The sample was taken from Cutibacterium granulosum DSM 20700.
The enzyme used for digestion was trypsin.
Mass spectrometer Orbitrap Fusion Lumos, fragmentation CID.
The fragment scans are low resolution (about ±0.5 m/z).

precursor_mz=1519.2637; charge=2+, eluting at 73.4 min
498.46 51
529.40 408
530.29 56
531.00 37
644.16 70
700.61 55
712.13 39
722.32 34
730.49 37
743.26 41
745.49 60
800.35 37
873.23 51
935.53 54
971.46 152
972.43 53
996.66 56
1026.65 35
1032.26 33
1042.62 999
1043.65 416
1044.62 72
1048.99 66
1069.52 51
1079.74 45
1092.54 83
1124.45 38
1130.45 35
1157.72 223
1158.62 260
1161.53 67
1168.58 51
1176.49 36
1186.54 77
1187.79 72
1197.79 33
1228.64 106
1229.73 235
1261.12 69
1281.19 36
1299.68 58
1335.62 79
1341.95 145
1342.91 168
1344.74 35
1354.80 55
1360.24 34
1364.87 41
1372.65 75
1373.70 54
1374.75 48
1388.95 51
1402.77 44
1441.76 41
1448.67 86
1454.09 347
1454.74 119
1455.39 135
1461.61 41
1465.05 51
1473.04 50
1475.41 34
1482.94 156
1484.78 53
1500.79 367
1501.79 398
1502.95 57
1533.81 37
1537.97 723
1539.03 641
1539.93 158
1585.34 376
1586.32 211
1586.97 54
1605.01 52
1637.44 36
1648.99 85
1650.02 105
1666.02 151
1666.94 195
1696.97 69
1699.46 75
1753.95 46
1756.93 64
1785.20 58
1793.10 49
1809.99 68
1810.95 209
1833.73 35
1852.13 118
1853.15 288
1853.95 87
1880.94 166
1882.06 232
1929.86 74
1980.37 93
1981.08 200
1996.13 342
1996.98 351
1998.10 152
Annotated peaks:
mz,ion
529.40,y5
745.49,y7 +TD
1042.62,y10 +PSI
1157.72,y11 +D
1228.64,y12 +A
1341.95,y13 +L
1537.97,y15 +PV
1666.02,y16 +Q
1852.13,y17 +W
1980.37,y19 +GA
1448.67,y28^2
971.46,b10
1186.54,b13 +SGA
1372.65,b14 +W
1500.79,b15 +Q
1696.97,b17 +PV
1809.99,b18 +L
1880.94,b19 +A
1996.13,b20 +D
1648.99,y16-NH3
1168.58,b13-H2O
1354.80,b14-H2O
1482.94,b15-H2O
1793.10,b18-NH3
1158.62,a13
1344.74,a14
530.29,y5 13C
972.43,b10 13C
1043.65,y10 13C
1373.70,b14 13C
1501.79,b15 13C
1539.03,y15 13C
1650.02,y16-NH3 13C
1666.94,y16 13C
1882.06,b19 13C
1996.98,b20 13C
Top candidate: AATSDPSELVSGAWQPVLADPSITDPSAVR (fairly confident, 90%)
PTMs: none | Formula: C132H209N35O47 | Monoisotopic mass: 3036.5040 Da | Error: +2.9 ppm | Matched intensity: 59% | Cleavages seen: 12 of 29 | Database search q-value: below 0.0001 | Organism: Cutibacterium granulosum | Measured neutral mass: 3036.513 Da